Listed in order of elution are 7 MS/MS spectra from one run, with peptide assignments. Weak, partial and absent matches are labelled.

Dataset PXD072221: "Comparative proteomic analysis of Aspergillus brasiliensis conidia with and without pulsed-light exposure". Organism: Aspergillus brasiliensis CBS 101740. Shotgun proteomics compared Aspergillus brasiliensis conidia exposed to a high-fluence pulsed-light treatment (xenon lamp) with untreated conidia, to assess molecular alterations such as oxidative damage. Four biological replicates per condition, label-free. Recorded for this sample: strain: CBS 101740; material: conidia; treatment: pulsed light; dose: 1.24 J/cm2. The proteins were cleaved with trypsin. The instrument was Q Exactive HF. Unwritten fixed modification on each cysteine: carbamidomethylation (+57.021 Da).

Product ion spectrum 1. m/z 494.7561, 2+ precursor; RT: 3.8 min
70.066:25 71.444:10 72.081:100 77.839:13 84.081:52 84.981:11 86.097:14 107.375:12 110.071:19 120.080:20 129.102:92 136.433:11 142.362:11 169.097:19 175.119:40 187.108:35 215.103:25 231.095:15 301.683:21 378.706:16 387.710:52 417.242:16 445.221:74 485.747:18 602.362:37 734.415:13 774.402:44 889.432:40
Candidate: VDGDGKIER
P(correct): 85%
Error: -0.9 ppm; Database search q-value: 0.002; Order taken from the database: G3-D4, G5-K6, I7-E8
Explained peaks: immonium V = 72.081 | immonium K-NH3 = 84.081 | immonium L/I = 86.097 | y1 = 175.119 | a2 = 187.108 | b2 = 215.103 | y5^2 = 301.683 | y7-H2O^2 = 378.706 | y7^2 = 387.710 | y3 = 417.242 | y8^2 = 445.221 | parent-H2O^2 = 485.747 | y5 = 602.362 | y7 = 774.402 | y8 = 889.432

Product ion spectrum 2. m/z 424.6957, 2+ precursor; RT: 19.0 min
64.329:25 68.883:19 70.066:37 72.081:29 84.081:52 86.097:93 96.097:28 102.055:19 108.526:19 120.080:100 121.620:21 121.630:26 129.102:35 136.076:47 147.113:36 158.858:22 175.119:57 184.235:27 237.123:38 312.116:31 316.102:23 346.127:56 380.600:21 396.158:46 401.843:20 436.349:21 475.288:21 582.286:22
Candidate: no peptide assigned

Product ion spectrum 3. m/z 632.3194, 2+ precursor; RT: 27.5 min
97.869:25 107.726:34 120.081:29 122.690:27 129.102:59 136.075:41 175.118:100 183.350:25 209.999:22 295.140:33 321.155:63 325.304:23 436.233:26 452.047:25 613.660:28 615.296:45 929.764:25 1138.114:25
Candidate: not identified

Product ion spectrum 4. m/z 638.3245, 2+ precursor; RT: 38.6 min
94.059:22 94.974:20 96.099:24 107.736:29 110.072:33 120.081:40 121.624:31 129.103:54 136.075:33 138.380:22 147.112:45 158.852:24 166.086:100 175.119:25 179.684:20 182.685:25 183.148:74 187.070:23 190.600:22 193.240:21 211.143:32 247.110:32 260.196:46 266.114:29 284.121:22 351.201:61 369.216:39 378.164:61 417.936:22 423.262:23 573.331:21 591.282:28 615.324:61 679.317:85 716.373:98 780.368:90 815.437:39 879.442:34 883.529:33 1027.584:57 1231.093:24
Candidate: EGPIVTPPYM(ox)R
P(correct): 90%
Error: +1.2 ppm; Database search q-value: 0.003; Order taken from the database: E1-G2, P7-M10
Explained peaks: immonium Y = 136.075 | y1 = 175.119 | b2 = 187.070 | b3-H2O = 266.114 | b3 = 284.121 | y5-CH4SO = 615.324 | y5 = 679.317 | y6-CH4SO = 716.373 | y6 = 780.368 | y7-CH4SO = 815.437 | y7 = 879.442

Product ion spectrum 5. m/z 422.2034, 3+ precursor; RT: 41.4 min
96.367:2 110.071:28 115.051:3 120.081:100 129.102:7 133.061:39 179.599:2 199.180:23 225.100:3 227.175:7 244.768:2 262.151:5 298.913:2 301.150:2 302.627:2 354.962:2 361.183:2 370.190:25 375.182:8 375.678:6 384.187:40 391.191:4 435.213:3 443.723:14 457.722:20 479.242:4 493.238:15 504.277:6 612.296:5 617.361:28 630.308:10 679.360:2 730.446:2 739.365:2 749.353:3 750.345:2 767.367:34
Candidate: no peptide assigned

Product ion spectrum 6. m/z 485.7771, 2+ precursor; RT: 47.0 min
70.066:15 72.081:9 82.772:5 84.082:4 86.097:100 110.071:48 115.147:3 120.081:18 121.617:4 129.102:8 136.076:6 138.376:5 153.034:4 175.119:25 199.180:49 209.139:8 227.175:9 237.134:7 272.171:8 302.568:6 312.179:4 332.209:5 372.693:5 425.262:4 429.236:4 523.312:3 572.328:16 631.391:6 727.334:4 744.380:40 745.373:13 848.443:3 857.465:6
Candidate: no confident match

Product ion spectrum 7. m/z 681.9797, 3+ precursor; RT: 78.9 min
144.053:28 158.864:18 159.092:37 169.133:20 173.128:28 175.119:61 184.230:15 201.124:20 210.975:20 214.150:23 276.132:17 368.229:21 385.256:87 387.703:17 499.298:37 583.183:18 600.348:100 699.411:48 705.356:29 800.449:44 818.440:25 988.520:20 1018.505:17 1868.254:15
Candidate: unknown